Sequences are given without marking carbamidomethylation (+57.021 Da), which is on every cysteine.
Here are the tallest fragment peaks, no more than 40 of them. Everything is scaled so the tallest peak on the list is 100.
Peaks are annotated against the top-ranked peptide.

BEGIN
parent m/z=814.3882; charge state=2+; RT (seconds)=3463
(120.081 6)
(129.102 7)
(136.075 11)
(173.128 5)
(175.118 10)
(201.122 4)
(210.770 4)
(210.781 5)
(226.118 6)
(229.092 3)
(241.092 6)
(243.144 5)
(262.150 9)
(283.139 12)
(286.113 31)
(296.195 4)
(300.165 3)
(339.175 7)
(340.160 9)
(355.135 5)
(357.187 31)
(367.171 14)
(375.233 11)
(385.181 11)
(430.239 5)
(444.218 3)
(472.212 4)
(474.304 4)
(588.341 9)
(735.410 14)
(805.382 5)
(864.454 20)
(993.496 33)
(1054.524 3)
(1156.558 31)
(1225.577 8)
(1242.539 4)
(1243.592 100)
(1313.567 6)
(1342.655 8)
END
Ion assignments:
- y1, 175.118
- y2, 262.150
- y3, 375.233
- y4, 474.304
- y5, 588.341
- y6, 735.410
- y7, 864.454
- y8, 993.496
- y9, 1156.558
- y10, 1243.592
- y11, 1342.655
- b4, 229.092
- b5, 286.113
- b6, 385.181
- b7, 472.212
- y10-H2O, 1225.577
- b6-H2O, 367.171
- a6, 357.187
- a7, 444.218
- prec-H2O²⁺, 805.382
- LS-CO internal, 173.128
- LS internal, 201.122
- imm F, 120.081
- imm Y, 136.075
Sequences that fit: {"GGGGGVSYEEFNVLSR": "99%"}
Mods: none; Monoisotopic mass: 1626.7638 Da; Precursor mass error: -1.2 ppm; Explained intensity: 81%; Bonds covered: 12 of 15; Observed mass: 1626.762 Da; Order not shown by the fragments: none

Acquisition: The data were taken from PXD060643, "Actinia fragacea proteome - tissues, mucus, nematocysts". The biological material was derived from Actinia fragacea. Conditions of this sample: material: nematocysts; extract: SDT buffer protein extract, trypsin digest. Protein digestion was performed with trypsin. Recorded on Q Exactive HF.